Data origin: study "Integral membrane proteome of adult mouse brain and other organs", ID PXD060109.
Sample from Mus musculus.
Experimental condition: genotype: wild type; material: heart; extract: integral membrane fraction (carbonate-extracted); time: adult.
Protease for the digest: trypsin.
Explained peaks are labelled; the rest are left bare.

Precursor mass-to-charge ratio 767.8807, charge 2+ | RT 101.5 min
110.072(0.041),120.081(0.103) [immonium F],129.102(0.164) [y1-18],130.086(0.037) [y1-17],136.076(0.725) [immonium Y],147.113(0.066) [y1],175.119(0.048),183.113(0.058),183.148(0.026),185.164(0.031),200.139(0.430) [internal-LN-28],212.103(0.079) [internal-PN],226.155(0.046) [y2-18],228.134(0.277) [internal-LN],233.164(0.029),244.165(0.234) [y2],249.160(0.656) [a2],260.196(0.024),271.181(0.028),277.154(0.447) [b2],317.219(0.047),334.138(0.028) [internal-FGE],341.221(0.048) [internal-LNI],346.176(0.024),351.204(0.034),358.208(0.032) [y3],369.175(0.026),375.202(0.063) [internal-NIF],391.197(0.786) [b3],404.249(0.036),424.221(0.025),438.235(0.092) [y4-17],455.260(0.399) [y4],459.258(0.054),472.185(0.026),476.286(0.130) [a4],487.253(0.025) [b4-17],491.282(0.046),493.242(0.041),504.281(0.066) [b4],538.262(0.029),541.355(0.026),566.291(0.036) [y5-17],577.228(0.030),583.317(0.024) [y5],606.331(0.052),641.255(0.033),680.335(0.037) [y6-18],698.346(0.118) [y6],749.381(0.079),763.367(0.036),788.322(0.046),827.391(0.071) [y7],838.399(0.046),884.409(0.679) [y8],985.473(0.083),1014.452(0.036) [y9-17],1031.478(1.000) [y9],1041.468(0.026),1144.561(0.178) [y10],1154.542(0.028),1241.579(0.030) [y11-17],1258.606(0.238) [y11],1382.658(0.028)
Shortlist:
- YLNIFGES(fo)QPNPK, 0.90
Molecular formula: C70H103N17O22 | Calculated mass: 1533.7464 Da | Mass error: +0.3 ppm | Bonds covered: 11 of 12 | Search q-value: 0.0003 | Taxon: Mus musculus | Measured neutral mass: 1533.747 Da